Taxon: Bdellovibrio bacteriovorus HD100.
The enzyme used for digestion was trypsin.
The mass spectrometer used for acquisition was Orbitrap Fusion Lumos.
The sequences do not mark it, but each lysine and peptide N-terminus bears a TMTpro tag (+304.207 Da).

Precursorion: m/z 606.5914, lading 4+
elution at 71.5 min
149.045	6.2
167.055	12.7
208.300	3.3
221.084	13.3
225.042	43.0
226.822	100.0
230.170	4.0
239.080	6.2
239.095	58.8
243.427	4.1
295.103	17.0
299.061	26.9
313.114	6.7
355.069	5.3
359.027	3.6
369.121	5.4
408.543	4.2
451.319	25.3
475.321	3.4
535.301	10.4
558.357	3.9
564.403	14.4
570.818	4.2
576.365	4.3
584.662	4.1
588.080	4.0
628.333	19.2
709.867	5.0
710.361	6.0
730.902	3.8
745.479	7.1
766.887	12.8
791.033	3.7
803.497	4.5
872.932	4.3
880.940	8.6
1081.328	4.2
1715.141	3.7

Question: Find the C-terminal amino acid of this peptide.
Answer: K (lysine).

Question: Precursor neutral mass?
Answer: First m/z − 1.00728, then × 4: 2422.336 Da.

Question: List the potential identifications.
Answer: {"SLAVQHEADYNLDVLK": "almost certain, 99%"}

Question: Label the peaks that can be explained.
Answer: y1 at 451.319; b7(2+) at 535.301; b3-18 at 558.357; y2 at 564.403; b8(2+) at 570.818; b3 at 576.365; b9(2+) at 628.333; b10(2+) at 709.867; b11(2+) at 766.887; b5 at 803.497; b13(2+) at 880.940

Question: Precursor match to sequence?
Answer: That is an error of +0.5 ppm, since the calculated m/z is 606.5911.

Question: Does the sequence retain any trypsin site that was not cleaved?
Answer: Zero missed sites.

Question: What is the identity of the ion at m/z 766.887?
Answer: Assignment for m/z 766.887: b11(2+), i.e. the first 11 residues (SLAVQHEADYN), charge 2+.